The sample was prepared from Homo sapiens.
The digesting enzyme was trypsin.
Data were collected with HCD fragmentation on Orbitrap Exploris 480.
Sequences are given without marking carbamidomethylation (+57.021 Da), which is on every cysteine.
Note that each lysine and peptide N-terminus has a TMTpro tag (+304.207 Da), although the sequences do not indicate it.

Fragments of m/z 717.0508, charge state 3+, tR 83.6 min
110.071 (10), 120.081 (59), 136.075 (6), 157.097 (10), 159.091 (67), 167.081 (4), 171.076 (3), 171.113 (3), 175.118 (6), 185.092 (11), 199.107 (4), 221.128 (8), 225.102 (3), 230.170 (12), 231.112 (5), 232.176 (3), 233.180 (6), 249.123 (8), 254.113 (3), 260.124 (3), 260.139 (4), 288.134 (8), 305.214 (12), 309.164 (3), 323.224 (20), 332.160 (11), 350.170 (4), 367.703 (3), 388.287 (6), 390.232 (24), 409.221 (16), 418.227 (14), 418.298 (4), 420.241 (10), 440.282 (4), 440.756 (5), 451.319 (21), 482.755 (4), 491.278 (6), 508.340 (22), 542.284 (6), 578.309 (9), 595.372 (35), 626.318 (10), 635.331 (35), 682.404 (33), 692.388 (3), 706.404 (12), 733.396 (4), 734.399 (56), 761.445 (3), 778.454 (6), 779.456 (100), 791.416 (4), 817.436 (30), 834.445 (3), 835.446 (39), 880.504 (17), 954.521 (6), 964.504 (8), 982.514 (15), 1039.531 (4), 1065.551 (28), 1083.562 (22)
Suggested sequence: DASGVTFTWTPSSGK 99%
Modifications: only the fixed ones | Intensity explained: 82% | Backbone bonds with an ion: 14 of 14 | Protein match: Immunoglobulin heavy constant alpha 1 (IGHA1, P01876) | Protein positions: 154-168 | Taxon: Homo sapiens | Precursor neutral mass: 2148.131 Da
Identified fragments:
- 120.081: imm(F)
- 157.097: GV internal
- 159.091: imm(W)
- 167.081: PS-18 internal
- 171.113: TP-28 internal
- 185.092: PS internal
- 199.107: TP internal
- 221.128: TF-28 internal
- 231.112: TF-18 internal
- 249.123: TF internal
- 260.139: TW-28 internal
- 288.134: TW internal
- 305.214: cleaved tag
- 332.160: TFT-18 internal
- 350.170: TFT internal
- 390.232: y(5)^2
- 420.241: b(1)
- 440.756: y(6)^2
- 451.319: y(1)
- 491.278: b(2)
- 508.340: y(2)
- 578.309: b(3)
- 595.372: y(3)
- 635.331: b(4)
- 682.404: y(4)
- 706.404: a(5)
- 734.399: b(5)
- 761.445: y(5)-18
- 779.456: y(5)
- 817.436: b(6)-18
- 835.446: b(6)
- 880.504: y(6)
- 954.521: a(7)
- 964.504: b(7)-18
- 982.514: b(7)
- 1065.551: b(8)-18
- 1083.562: b(8)